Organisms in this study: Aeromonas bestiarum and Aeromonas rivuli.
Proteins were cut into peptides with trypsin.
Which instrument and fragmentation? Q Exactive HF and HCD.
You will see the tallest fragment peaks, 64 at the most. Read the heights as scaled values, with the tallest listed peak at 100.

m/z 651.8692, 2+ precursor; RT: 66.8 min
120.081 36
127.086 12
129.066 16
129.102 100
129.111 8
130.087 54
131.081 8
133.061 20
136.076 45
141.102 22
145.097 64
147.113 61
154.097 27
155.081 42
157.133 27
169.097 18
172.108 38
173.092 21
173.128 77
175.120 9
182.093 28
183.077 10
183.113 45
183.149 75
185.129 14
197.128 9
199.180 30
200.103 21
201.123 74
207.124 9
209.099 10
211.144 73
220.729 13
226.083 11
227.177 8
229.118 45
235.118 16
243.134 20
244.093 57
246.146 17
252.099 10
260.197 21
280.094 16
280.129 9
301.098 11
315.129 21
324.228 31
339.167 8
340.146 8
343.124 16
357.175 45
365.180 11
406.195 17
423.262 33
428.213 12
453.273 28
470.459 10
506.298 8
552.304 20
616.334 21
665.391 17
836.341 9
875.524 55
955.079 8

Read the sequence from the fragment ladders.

Precursor at m/z 651.8692 and 2+, hence neutral mass 1301.724 Da.

y ladder (C-terminus first), start = water + proton (19.018):
y1 147.113: +128.095 = K
y2 260.197: +113.084 = L/I
y3 423.262: +163.065 = Y
y4 552.304: +129.042 = E
y5 665.391: +113.087 = L/I
y7 875.524: +210.133 = perhaps L/I + P (order unknown)
Last y ion to whole peptide (MH+): 427.21 = a stretch of undetermined residues

Series: b; read from: N-terminus; start: a proton (1.007):
b2 229.118: +228.111 = perhaps D + L/I, or E + V, or M + P (order unknown)
b3 357.175: +128.057 = Q
b4 428.213: +71.038 = A

Together the steps give (228.111 Da)QA(210.133 Da)LEYLK, with each open stretch written as its mass. Each L may be isoleucine.

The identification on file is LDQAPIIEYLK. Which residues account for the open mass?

The gap of 228.111 is LD, calculated 228.111.
The gap of 210.133 is PI, calculated 210.137.
Whole peptide: calculated 1301.723 Da, measured 1301.724.

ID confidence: confident
What each peak is:
ion	m/z
y1-18	129.10
a2	201.12
y1	147.11
y7	875.52
y1-17	130.09
immonium Y	136.08
b2	229.12
b3	357.18
y3	423.26
internal PII	324.23
internal PIIE	453.27
internal PIIEY	616.33
y2	260.20
internal DQA	315.13
y4	552.30
internal IEY	406.20
y5	665.39
b4	428.21
b3-18	339.17
b3-17	340.15